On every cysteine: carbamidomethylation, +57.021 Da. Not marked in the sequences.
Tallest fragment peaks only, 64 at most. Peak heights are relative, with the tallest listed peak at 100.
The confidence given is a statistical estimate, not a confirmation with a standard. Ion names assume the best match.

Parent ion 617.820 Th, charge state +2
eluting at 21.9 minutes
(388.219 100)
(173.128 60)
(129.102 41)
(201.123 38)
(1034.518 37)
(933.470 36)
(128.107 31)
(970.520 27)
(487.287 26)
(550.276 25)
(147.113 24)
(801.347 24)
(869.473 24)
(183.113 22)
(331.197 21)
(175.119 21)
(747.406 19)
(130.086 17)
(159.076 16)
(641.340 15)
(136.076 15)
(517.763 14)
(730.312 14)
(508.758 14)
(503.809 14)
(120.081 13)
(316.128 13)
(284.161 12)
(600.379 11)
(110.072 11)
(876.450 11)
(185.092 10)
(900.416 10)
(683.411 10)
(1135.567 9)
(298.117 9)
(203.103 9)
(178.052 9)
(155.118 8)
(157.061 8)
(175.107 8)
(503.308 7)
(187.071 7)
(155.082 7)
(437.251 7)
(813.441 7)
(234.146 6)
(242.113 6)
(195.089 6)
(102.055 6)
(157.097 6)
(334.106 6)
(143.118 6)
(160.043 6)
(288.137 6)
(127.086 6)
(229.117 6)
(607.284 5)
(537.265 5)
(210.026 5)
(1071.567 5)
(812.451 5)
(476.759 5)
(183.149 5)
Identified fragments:
  388.219 y4
  173.128 a2
  129.102 y1-H2O
  201.123 b2
  1034.518 y10
  933.470 y9
  970.520 y10-CH4SO
  487.287 y5
  147.113 y1
  869.473 y9-CH4SO
  183.113 b2-H2O
  331.197 y3
  747.406 y7
  130.086 y1-NH3
  159.076 int TG
  517.763 y10²⁺
  508.758 y10-H2O²⁺
  284.161 b3-H2O
  876.450 y8
  185.092 int PS
  683.411 y7-CH4SO
  1135.567 y11
  203.103 int TT
  175.107 int TT-CO
  187.071 int GE
  155.082 int GP
  234.146 y2
  242.113 int GPS
  102.055 immonium E
  157.097 int VG
  334.106 int GEM(ox)
  127.086 int GP-CO
  1071.567 y11-CH4SO
  812.451 y8-CH4SO
Candidate: VTTGEM(ox)LVGPSK
Probability correct: 0.50
Other candidates: VTTGEM(ox)IVGPSK (confidence 0.50)
The sequence fits with Ile and with Leu.
Measured neutral mass: 1233.625 Da

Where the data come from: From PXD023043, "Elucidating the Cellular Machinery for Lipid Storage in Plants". The biological material was derived from Nicotiana benthamiana. The sample: material: leaf GFP affinity capture eluate; extract: GFP-Trap pull-down, in-gel trypsin digest. Peptides were generated by digestion with trypsin. Mass spectrometer: Q Exactive.